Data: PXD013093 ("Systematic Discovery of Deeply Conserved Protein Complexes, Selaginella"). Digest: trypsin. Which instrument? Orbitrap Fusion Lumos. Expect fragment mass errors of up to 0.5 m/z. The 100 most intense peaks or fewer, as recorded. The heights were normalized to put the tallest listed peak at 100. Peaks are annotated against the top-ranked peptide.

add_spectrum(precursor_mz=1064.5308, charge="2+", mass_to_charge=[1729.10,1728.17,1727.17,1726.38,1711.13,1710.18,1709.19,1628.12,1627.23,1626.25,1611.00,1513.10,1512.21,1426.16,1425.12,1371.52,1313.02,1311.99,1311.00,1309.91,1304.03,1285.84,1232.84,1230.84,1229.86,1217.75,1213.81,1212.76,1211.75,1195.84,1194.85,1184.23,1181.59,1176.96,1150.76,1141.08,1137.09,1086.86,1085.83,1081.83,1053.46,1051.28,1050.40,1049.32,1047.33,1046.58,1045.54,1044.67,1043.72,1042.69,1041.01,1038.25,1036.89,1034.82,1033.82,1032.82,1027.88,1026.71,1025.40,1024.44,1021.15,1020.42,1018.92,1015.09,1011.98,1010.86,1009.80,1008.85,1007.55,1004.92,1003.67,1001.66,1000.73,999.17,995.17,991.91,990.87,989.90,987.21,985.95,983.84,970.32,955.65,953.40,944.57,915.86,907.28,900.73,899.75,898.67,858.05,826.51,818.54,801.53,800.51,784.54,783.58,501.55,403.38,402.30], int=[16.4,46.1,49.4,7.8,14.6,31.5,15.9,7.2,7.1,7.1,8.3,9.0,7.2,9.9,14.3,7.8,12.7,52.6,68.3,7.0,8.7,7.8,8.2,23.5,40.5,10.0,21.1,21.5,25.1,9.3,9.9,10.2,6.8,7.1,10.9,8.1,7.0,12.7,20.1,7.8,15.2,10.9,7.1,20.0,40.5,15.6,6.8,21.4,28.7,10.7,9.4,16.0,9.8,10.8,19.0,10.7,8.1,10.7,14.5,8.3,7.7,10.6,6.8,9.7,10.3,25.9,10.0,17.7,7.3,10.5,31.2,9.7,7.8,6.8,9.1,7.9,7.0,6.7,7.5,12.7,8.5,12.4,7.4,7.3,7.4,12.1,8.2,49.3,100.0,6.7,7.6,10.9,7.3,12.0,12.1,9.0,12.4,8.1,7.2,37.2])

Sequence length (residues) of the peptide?
Its length is 20 residues.

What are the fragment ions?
{"402.30": "y_4+", "403.38": "y_4+ iso1", "501.55": "y_5+", "800.51": "b_8-H2O+", "818.54": "b_8+", "898.67": "b_9-NH3+", "899.75": "y_9+", "900.73": "y_9+ iso1", "915.86": "b_9+", "985.95": "y_18++", "1026.71": "b_10-NH3+", "1027.88": "b_10-NH3+ iso1", "1043.72": "b_10+", "1044.67": "b_10+ iso1", "1085.83": "y_10+", "1086.86": "y_10+ iso1", "1211.75": "b_11-H2O+", "1229.86": "b_11+", "1230.84": "b_11+ iso1", "1309.91": "b_12-NH3+", "1311.00": "y_12+", "1311.99": "y_12+ iso1", "1425.12": "y_13+", "1426.16": "y_13+ iso1", "1611.00": "b_15-NH3+", "1727.17": "b_16+", "1728.17": "b_16+ iso1"}

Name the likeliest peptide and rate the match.
GTTGWNSNPQWPTSLVPASK
Reliability: 99%
Lower-ranked matches: none in contention

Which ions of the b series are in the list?
b8, b9, b10, b11 and b16.

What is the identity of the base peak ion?
The peak at m/z 899.75 belongs to y_9+, i.e. the last 9 residues (PTSLVPASK), charge 1+.

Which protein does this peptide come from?
Laminin G domain-containing protein (SELMODRAFT_445106, D8SFM0), residues 224 to 243; it is shared, with other genes numbering 3.